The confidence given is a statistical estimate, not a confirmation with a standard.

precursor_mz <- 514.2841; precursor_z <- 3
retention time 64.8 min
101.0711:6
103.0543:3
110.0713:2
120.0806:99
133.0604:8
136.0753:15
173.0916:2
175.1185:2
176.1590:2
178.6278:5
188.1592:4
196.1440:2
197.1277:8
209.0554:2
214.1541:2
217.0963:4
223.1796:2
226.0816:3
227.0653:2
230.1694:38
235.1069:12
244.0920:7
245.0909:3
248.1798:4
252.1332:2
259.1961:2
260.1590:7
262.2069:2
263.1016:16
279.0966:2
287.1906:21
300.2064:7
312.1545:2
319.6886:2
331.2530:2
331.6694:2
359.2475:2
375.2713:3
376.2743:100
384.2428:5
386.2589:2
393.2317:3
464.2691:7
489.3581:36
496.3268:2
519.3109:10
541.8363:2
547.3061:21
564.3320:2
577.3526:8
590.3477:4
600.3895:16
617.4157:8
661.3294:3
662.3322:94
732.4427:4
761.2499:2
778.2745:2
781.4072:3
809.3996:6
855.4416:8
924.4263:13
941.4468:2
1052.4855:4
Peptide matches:
* [TMT6plex]-GPYDFDQIK[TMT6plex] (prob. 99%)
Explained intensity: 80%; Backbone bonds with an ion: 8 of 8; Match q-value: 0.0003; Protein match: WD repeat-containing protein 44 (Wdr44, Q6NVE8); Position in protein: 495-503
What each peak is: imm. Q 101.0711, imm. F 120.0806, imm. Y 136.0753, whole tag 230.1694, int DF-CO 235.1069, int DQ 244.0920, a1 259.1961, int DF 263.1016, int YD 279.0966, b1 287.1906, y1-NH3 359.2475, y1 376.2743, b2 384.2428, y2 489.3581, a3 519.3109, b3 547.3061, y3-NH3 600.3895, y3 617.4157, b4 662.3322, y4 732.4427, a5 781.4072, b5 809.3996, b6 924.4263, b7 1052.4855

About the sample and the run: The sample was sourced from Mus musculus. For digestion, trypsin was used. The measurements used Q Exactive Plus as the mass spectrometer and HCD for fragmentation.